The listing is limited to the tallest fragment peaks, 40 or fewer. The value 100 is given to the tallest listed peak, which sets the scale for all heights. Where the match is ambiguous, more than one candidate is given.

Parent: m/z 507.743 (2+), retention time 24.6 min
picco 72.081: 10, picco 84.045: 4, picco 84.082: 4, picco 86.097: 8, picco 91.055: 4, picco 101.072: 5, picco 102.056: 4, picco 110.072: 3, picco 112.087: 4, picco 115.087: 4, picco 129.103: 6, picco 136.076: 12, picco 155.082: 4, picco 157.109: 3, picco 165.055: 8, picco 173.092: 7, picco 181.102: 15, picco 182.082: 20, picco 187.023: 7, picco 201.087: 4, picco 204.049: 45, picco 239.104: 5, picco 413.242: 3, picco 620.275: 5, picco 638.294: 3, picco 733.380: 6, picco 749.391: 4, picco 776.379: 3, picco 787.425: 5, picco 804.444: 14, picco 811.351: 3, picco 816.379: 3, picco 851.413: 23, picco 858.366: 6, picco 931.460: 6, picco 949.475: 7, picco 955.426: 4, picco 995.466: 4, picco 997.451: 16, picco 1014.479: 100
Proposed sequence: RGYGGERGY - fairly high
Mods: none
Formula: C43H63N15O14
Calculated mass: 1013.4679 Da
Explained intensity: 43%
Bond coverage: 5 of 8
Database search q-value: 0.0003
From protein: TATA-binding protein-associated factor 2N (TAF15, Q92804)
Observed mass: 1013.471 Da
Order not shown by the fragments: G2-Y3, G4-E6
Interpreted peaks: [(182.082, "y(1)"), (239.104, "y(2)"), (638.294, "y(6)"), (858.366, "y(8)"), (620.275, "b(6)"), (776.379, "b(7)"), (816.379, "b(8)-NH3"), (1014.479, "precursor"), (84.045, "imm E-H2O"), (102.056, "imm E"), (112.087, "imm R-NH3"), (136.076, "imm Y")]

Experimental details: Source species: Homo sapiens. Sample details: extract: MHC class I immunoprecipitated peptides. Keep in mind that nobody digested this sample with a protease before measuring it. Instrument | orbitrap.